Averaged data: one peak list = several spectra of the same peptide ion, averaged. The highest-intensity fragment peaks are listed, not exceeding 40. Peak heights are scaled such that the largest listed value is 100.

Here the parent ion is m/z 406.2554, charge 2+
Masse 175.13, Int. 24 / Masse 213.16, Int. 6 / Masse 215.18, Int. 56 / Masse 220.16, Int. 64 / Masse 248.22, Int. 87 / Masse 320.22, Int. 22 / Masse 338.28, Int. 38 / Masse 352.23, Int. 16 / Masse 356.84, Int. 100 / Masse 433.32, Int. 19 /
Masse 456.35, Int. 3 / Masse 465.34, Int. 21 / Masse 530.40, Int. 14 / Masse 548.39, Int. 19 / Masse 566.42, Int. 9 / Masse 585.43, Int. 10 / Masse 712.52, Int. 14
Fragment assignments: 248.22 -> y2+, 712.52 -> y6+, 356.84 -> y6++, 338.28 -> b3+, 456.35 -> y4-H2O+, 320.22 -> b3-H2O+, 433.32 -> b4-H2O+
Best candidate: VHTILTK
Est. probability: 90%
Other contenders: none
Chemical formula: C37H66N10O10 | Explained intensity: 54% | From protein: Calreticulin (CRT, Q9SP22) | Position in protein: 150-156 | Order not shown by the fragments: H2-T3, T6-K7

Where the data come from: Organism of origin: Zea mays. MS/MS fragmentation: HCD. Low-resolution MS/MS; allow 0.5 m/z on fragment masses.